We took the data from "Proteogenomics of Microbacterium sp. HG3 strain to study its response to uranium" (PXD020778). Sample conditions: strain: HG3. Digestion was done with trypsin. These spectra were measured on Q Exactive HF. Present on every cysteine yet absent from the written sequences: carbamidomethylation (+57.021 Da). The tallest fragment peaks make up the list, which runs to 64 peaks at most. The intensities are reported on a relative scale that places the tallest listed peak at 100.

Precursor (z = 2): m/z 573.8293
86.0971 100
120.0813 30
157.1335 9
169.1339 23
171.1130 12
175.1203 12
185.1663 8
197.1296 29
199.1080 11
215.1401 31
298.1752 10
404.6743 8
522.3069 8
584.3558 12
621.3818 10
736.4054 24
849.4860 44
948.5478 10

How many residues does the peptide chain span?
The peptide has 10 residues.

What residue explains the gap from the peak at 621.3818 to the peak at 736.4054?
The residue mass of aspartate (D) is 115.0269, which matches the gap of 115.0236.

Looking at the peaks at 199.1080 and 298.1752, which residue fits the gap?
The observed gap, 99.0672, agrees with the residue mass of valine (V), 99.0684.

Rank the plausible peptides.
* TPVLDVSLFR: 0.99

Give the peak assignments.
175.12: y1
522.31: y4
621.38: y5
736.41: y6
849.49: y7
948.55: y8
199.11: b2
298.18: b3
171.11: a2
169.13: internal PV-CO
197.13: internal PV
86.10: immonium L/I
120.08: immonium F

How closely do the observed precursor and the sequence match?
The calculated m/z is 573.8295, so the error is -0.4 ppm.

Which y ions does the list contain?
y1, y4, y5, y6, y7 and y8.